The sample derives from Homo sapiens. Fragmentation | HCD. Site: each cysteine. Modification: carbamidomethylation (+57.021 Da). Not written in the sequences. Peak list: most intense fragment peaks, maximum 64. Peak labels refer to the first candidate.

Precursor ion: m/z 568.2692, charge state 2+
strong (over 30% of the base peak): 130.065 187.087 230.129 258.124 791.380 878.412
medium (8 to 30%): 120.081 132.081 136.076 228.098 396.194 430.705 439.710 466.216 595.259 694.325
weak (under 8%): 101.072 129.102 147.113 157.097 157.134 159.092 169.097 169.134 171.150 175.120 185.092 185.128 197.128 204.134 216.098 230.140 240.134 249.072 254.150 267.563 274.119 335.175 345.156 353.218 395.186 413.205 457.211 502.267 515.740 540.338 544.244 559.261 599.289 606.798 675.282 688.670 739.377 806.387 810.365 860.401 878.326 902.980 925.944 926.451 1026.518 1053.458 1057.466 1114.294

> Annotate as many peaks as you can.
y1 (147.113); y2 (204.134); y3 (335.175); y4 (466.216); y5 (595.259); y6 (694.325); y7 (791.380); y7++ (396.194); y8 (878.412); y8++ (439.710); b2 (258.124); b3 (345.156); y1-H2O (129.102); y8-H2O (860.401); y8-H2O++ (430.705); a2 (230.129); parent-H2O++ (559.261); internal SP-CO (157.097); internal PV-CO (169.134); internal SP (185.092); internal PV (197.128); internal WS (274.119); internal SPVE (413.205); internal PVEM (457.211); immonium W (159.092)

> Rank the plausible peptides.
AWSPVEMMGK 0.99

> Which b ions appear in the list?
b2 and b3.

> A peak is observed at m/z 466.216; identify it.
The signal at m/z 466.216 corresponds to y4, namely the last 4 residues (MMGK), charge 1+.

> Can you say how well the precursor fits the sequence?
Calculated m/z 568.2674 implies an error of +3.2 ppm.

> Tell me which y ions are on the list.
y1, y2, y3, y4, y5, y6, y7 and y8.